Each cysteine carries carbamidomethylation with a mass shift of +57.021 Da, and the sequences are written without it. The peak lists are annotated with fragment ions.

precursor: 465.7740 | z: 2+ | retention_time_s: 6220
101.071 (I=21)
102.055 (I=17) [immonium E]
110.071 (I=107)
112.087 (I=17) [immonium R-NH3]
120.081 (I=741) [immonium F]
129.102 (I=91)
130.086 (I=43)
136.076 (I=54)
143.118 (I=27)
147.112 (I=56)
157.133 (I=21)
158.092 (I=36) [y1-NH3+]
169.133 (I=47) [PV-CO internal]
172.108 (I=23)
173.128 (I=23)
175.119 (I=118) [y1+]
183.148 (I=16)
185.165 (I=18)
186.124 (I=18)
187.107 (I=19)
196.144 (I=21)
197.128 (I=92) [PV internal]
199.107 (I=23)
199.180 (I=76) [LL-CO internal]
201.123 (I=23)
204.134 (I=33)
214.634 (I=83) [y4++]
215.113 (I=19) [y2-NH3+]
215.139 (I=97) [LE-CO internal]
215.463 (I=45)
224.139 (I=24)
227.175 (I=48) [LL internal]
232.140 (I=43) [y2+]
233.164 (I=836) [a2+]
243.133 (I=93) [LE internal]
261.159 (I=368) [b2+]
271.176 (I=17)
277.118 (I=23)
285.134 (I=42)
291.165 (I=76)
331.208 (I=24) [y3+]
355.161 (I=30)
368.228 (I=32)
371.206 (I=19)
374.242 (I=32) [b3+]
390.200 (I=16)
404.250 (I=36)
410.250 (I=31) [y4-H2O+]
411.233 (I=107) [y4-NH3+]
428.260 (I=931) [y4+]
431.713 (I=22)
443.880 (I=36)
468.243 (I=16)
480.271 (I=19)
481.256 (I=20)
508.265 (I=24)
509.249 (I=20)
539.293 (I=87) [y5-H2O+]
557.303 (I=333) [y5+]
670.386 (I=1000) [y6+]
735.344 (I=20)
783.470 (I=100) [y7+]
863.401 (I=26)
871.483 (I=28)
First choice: FLLEPVGR
P(correct): 99%
Monoisotopic mass: 929.5335 Da
Bond coverage: 7 of 7
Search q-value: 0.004
Order taken from the database: none

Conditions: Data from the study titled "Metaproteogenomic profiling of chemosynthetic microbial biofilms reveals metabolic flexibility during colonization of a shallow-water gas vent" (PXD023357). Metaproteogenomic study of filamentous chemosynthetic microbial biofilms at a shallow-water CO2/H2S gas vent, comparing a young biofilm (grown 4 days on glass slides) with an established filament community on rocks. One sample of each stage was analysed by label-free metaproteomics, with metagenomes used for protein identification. Sample details: organism: microbial mat metagenome (Epsilon- and Gammaproteobacteria); material: filamentous microbial biofilm; setting: shallow-water marine gas vent, about 3 m depth; extract: total protein, Laemmli buffer and urea, in-gel trypsin digest; method: label-free nanoLC-MS/MS, C18, Q Exactive HF, data-dependent acquisition. The protease here was trypsin.